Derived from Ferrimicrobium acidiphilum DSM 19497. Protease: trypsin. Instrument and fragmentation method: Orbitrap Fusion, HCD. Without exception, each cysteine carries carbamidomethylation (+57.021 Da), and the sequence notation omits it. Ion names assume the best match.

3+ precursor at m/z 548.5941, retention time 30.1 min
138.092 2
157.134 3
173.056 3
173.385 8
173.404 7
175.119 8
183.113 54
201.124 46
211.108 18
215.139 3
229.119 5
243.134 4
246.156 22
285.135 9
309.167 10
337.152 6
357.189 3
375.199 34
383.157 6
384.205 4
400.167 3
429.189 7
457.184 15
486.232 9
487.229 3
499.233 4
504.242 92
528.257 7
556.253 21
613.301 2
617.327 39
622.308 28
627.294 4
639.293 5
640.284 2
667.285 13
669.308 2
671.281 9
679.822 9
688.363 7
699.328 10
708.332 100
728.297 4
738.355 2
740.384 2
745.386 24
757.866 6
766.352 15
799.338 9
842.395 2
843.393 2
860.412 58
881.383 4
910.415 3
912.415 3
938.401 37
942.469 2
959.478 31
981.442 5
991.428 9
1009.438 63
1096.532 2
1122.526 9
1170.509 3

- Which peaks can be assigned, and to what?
  173.056 → int GD
175.119 → y(1)
201.124 → a(2)
211.108 → b(2)-18
215.139 → int LE-28
229.119 → b(2)
243.134 → int LE
246.156 → y(2)
285.135 → int FH
309.167 → y(5)^2+
357.189 → y(3)-18
375.199 → y(3)
383.157 → b(4)-18
384.205 → int FHV
457.184 → int GDFH
486.232 → y(4)-18
499.233 → int DFHV
504.242 → y(4)
613.301 → y(11)-18^2+
617.327 → y(5)
622.308 → y(11)^2+
667.285 → b(6)-18
679.822 → y(12)^2+
688.363 → y(6)
699.328 → y(13)-18^2+
708.332 → y(13)^2+
745.386 → y(7)
757.866 → y(14)^2+
766.352 → b(7)-18
842.395 → y(8)-18
843.393 → y(8)-17
860.412 → y(8)
881.383 → b(8)-18
938.401 → b(9)-18
959.478 → y(9)
1009.438 → b(10)-18
1096.532 → y(10)
1122.526 → b(11)-18

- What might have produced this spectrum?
  1. EVGDFHVN[+0.9840]GALEEAR | 99%

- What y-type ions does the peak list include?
  y1, y2, y3, y4, y5, y6, y7, y8, y9, y10, y11, y12, y13 and y14.